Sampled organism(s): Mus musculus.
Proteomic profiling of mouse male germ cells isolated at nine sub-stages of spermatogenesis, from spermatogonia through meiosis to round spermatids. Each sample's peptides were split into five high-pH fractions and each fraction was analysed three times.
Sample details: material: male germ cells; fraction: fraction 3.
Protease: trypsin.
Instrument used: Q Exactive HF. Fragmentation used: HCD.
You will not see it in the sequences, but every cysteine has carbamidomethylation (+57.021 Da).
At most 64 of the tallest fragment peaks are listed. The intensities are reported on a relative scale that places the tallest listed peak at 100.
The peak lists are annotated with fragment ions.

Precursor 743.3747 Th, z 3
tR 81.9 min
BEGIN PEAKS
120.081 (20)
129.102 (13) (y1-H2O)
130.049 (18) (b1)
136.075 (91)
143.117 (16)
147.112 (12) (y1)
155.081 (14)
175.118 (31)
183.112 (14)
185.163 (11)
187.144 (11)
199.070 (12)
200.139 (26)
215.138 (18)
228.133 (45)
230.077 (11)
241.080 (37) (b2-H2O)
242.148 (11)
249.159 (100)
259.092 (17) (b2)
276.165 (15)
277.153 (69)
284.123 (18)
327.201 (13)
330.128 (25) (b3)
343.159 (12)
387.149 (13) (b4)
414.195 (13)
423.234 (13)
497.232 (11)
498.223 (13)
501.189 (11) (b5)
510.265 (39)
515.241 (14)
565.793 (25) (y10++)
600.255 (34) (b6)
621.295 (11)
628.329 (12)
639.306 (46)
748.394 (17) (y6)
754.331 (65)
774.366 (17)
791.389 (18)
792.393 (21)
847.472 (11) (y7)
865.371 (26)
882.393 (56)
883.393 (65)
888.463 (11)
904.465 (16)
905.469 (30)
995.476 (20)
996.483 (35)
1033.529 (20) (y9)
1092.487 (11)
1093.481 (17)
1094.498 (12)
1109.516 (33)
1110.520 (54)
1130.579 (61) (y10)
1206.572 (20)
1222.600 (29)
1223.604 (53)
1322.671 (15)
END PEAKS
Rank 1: [Acetyl]-SEAGNVASGLGLPGEVSQWSLK (firm, 99%)
Formula: C97H154N26O34
Calculated mass: 2227.1121 Da
Error: -4.4 ppm
Backbone bonds with an ion: 11 of 21
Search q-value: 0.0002
Source protein: Meiotic recombination protein REC114 (Rec114, Q9CWH4)
Residues: 2-23
Protein's organism: Mus musculus
Neutral mass: 2227.102 Da
Stretches of unproven order: A7-L12, G14-E15, S17-L21